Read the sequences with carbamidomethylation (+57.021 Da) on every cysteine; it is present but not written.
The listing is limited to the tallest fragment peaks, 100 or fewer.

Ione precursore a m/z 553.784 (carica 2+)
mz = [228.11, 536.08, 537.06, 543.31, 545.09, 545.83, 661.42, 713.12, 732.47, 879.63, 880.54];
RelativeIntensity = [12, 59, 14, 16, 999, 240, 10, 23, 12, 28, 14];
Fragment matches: 879.63 y7, 228.11 b2 +QV, 543.31 b5-H2O, 545.09 parent-H2O++, 880.54 y7 isotope
ID: QVFADYVHK (high)
Mods: none; Chemical formula: C52H75N13O14; Bond coverage: 1 of 8; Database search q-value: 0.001; From protein: Kinteoplast poly(A) polymerase complex 1 subunit (Tb11.01.7510, Q381K1); Location: 198-206; Protein's organism: Trypanosoma brucei; Measured neutral mass: 1105.553 Da

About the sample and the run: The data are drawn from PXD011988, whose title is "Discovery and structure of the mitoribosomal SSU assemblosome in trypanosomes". The biological material was derived from Trypanosoma brucei brucei TREU927. Peptides were produced with trypsin as the protease. Analysis was carried out on LTQ Orbitrap Elite. Fragment masses are of low resolution, good to about 0.5 m/z.